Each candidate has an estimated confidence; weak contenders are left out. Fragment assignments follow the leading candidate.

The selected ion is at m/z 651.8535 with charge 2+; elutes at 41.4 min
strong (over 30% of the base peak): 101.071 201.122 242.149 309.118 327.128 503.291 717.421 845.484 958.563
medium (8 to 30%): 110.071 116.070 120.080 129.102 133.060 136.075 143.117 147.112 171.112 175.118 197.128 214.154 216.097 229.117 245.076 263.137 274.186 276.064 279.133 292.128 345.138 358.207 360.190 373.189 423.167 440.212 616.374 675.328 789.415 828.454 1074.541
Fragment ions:
  175.118 y1 +R
  503.291 y4 +TNL
  616.374 y5 +L
  717.421 y6 +T
  845.484 y7 +Q
  958.563 y8 +I
  345.138 b3 +ESQ
  828.454 y7-NH3
  327.128 b3-H2O
  440.212 b4-H2O
  101.071 imm Q
Best match: ESQIQTLTNLR
Probability correct: 99%
Modifications: none
Molecular formula: C54H95N17O20
Matched intensity: 44%
Bond coverage: 6 of 10
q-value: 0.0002
Protein: Major antigen-like (LOC116302482, A0A6P8ILJ0)
Location: 522-532
Order not fixed by the main ion series: E1-Q3, T8-L10

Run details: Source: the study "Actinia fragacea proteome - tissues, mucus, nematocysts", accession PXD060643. The analysed material came from Actinia fragacea. Experimental condition: extract: SDT buffer protein extract, trypsin digest. Proteins were proteolysed with trypsin. The measurements were made on Q Exactive HF.